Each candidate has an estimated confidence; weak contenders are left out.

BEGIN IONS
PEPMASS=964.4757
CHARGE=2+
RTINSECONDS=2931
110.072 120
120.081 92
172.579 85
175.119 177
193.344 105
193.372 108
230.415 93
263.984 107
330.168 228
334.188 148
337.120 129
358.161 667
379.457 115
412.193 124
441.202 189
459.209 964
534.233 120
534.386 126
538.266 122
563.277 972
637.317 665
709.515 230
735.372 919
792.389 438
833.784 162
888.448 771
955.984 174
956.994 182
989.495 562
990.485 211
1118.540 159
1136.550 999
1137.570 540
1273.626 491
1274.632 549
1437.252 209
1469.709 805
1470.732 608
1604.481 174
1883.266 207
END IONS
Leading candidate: (ac)-SDLTPVHFTPLDSSVDR
Certainty: very strong
Other candidates: n/a
Modified residues: acetylation on the N-terminus
Chemical formula: C84H130N22O30
Precursor error: +2.3 ppm
Explained intensity: 76%
Bonds covered: 9 of 16
Organism: Homo sapiens
Observed mass: 1926.937 Da
Marked peaks: 110.072 is imm(H), 120.081 is imm(F), 175.119 is y1, 330.168 is a3, 334.188 is int PVH, 358.161 is b3, 441.202 is b4-H2O, 459.209 is b4, 563.277 is y5, 637.317 is y11 2+, 735.372 is y13 2+, 792.389 is b7, 888.448 is y8, 989.495 is y9, 1118.540 is y10-H2O, 1136.550 is y10, 1137.570 is b10, 1273.626 is y11, 1274.632 is y11 13C, 1469.709 is y13

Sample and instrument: The sample derives from Homo sapiens. The experiment used HCD for fragmentation.